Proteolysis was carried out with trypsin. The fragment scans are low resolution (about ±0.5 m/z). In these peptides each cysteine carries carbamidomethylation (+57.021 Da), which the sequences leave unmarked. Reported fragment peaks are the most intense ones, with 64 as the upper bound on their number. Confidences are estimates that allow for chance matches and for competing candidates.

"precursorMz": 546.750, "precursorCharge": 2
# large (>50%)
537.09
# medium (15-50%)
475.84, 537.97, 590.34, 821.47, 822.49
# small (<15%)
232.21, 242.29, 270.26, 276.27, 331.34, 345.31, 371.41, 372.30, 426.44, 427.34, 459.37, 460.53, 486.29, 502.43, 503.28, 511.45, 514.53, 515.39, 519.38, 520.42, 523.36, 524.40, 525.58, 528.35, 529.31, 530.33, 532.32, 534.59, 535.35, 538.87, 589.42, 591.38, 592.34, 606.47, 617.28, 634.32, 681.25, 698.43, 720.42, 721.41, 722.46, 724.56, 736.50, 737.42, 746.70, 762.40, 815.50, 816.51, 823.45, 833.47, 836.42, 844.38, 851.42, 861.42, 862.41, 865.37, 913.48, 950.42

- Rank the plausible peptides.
  AANDMMQVGR
P(correct): 99%

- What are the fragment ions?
  232.21: y2
331.34: y3
372.30: b4
459.37: y4
460.53: y4 M+1
475.84: y8(2+)
486.29: b5-NH3
503.28: b5
590.34: y5
591.38: y5 M+1
617.28: b6-NH3
634.32: b6
721.41: y6
722.46: y6 M+1
762.40: b7
833.47: a8
836.42: y7
844.38: b8-NH3
861.42: b8
862.41: b8 M+1
950.42: y8

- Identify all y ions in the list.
  y2, y3, y4, y5, y6, y7 and y8.

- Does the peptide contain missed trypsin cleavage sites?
  No site was missed.

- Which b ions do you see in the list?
  b4, b5, b6, b7 and b8.